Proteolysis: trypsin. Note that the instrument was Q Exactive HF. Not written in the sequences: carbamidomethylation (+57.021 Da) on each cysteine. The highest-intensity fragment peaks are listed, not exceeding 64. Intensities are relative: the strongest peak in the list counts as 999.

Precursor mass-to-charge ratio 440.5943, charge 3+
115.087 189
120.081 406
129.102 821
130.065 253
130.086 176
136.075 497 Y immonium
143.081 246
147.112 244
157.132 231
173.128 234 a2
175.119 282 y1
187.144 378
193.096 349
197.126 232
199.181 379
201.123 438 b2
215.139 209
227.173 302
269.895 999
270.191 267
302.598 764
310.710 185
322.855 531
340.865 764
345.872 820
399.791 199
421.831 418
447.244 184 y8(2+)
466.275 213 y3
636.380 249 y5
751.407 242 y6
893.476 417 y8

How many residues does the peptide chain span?
Peptide length = 12 residues.

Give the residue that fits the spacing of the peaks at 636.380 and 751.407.
A gap of 115.027 fits aspartate (D), residue mass 115.027.

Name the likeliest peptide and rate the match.
VTIIAADGLYKR
Est. probability: 99%

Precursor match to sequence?
The mass error is +0.1 ppm, as the calculated m/z is 440.5942.

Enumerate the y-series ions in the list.
y1, y3, y5, y6 and y8.